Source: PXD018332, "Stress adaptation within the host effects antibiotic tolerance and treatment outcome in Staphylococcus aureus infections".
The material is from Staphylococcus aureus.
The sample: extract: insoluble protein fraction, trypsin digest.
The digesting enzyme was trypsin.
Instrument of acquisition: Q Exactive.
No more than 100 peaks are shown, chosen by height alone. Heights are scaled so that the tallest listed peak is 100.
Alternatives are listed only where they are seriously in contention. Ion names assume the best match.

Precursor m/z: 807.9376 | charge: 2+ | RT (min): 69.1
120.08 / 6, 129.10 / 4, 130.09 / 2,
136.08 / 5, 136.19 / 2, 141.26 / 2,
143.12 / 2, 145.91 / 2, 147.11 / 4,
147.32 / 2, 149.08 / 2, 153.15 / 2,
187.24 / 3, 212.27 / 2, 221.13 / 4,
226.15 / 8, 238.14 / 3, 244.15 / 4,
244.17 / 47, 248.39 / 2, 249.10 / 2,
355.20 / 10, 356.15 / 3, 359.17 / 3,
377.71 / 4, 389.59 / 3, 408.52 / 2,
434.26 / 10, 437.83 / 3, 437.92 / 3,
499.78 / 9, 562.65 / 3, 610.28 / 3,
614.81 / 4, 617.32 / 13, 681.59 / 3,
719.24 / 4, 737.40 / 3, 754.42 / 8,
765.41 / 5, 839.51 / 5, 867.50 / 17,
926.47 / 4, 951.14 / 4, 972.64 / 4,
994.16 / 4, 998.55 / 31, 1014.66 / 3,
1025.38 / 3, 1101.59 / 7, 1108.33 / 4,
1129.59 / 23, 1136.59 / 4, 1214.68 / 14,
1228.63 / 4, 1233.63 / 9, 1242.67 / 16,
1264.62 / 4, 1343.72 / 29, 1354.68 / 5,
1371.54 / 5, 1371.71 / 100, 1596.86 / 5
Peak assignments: 1371.71: b11; 244.17: y2; 998.55: b8; 1343.72: a11; 1129.59: b9; 867.50: b7; 1242.67: b10; 1214.68: a10; 355.20: y3-H2O; 434.26: b7^2; 499.78: b8^2; 754.42: b6; 226.15: y2-H2O; 1101.59: a9; 1354.68: b11-NH3; 839.51: a7; 147.11: y1; 129.10: y1-H2O; 377.71: b6^2; 737.40: b6-NH3; 130.09: y1-NH3
Best match: RNEILQLMMLEPK [secure, 99%]
Mods: none
Molecular formula: C70H123N19O20S2
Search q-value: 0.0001
Neutral mass: 1613.861 Da
Order not fixed by the main ion series: R1-Q6